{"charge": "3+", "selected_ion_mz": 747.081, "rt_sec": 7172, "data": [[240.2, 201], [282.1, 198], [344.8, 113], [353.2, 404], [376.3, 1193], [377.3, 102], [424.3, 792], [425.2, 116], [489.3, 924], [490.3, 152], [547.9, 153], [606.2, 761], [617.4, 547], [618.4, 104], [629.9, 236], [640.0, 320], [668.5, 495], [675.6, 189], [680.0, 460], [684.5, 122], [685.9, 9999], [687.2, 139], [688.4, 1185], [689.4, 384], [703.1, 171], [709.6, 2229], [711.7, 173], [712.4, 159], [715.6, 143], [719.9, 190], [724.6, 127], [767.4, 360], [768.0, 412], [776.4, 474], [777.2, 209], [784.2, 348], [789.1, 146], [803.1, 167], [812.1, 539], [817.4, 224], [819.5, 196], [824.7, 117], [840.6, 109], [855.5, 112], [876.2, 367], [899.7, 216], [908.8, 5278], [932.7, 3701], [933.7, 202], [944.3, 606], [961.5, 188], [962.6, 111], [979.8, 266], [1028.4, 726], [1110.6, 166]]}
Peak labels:
b4	353.2
y1	376.3
y1 isotope	377.3
b5	424.3
b5 isotope	425.2
y2	489.3
y2 isotope	490.3
y3	617.4
y3 isotope	618.4
b11++	640.0
b12++	668.5
y16+++	685.9
y4	688.4
y4 isotope	689.4
y17+++	709.6
b14-H2O++	767.4
b14++	776.4
b15++	812.1
y5	817.4
b16++	876.2
y13++	908.8
b17++	932.7
y14++	944.3
y15++	979.8
y16++	1028.4
Call: (+42.01)-AAPAAPAAEEK(+229.16)GSEAQLK(+229.16) (confident, 99%)
Chemical formula: C92[13C]8H165N23[15N]2O32; Explained intensity: 83%; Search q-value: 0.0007; Precursor neutral mass: 2238.221 Da; Order not fixed by the main ion series: P6-K11

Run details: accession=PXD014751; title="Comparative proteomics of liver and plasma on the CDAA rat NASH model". Sample origin: Rattus norvegicus. Sample conditions: strain: Han Wistar (RjHan:WI); time: 12 weeks on diet; diet: CDAA and CSAA animals mixed in one TMT plex. Cleavage enzyme: trypsin. These are CID spectra acquired on Orbitrap Fusion Lumos. MS2 resolution: low (0.5 m/z tolerance).